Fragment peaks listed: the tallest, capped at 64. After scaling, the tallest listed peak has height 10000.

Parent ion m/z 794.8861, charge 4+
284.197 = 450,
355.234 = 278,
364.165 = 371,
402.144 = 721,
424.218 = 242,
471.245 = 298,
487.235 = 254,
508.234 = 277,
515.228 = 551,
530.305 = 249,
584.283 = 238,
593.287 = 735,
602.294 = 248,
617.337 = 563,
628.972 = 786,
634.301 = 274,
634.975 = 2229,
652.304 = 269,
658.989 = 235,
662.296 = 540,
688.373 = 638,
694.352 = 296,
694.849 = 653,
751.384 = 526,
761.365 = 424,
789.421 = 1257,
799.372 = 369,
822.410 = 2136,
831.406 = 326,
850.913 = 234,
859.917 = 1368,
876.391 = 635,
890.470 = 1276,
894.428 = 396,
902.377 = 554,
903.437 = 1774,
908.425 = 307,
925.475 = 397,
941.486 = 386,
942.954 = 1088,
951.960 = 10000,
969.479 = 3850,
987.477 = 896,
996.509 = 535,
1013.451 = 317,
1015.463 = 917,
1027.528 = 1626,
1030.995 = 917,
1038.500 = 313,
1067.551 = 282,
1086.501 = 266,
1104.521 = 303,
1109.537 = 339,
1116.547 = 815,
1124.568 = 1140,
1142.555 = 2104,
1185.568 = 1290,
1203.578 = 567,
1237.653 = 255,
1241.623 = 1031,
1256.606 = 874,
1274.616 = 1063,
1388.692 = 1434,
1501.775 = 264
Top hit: AVLTGHDGAFFSAPSGC[Carbamidomethyl]IFVDHTTASANVAR 99%
Modified residues: carbamidomethylation on C17
Chemical formula: C139H210N40O44S
Calculated mass: 3175.5145 Da
Precursor error: +0.2 ppm
Matched intensity: 80%
Bond coverage: 20 of 30
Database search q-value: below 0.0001
Protein match: 3-Hydroxyisobutyrate dehydrogenase (H16_B1657, Q0K0N2)
Location: 73-103
Species: Cupriavidus necator
Fragment annotation: y5 = 530.305, y6 = 617.337, y7 = 688.373, y8 = 789.421, y9 = 890.470, y10 = 1027.528, y11 = 1142.555, y12 = 1241.623, y13 = 1388.692, y13²⁺ = 694.849, y14 = 1501.775, y15²⁺ = 831.406, y16²⁺ = 859.917, y17²⁺ = 903.437, y18²⁺ = 951.960, y18³⁺ = 634.975, y19²⁺ = 987.477, y20²⁺ = 1030.995, y21²⁺ = 1104.521, b3 = 284.197, b7 = 694.352, b9 = 822.410, b10 = 969.479, b11 = 1116.547, b12 = 1203.578, b12²⁺ = 602.294, b13 = 1274.616, y16-H2O²⁺ = 850.913, y17-H2O²⁺ = 894.428, y18-H2O²⁺ = 942.954, b12-H2O = 1185.568, b12-H2O²⁺ = 593.287, b13-H2O = 1256.606, a10 = 941.486, internal-PSGC[Carbamidomethyl] = 402.144, internal-PSGC[Carbamidomethyl]I = 515.228, internal-PSGC[Carbamidomethyl]IF = 662.296

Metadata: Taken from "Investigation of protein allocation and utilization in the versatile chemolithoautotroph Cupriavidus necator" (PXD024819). The sample comes from Cupriavidus necator H16. Bead-beating lysis in urea/TEAB, DTT reduction, chloroacetamide alkylation, Lys-C and trypsin digestion, SPE cleanup; nanoLC C18 (50 cm) 90 min gradient on Q Exactive HF, data-dependent top-8 acquisition, label-free. Recorded for this sample: strain: H16 (DSM 428); genome: GCA_000009285.2; material: whole cells; setting: chemostat steady state; medium: minimal medium, ammonium limitation (fructose carbon source); dilution rate: 0.20 per hour. The protease used was trypsin. Acquired on Q Exactive HF with HCD.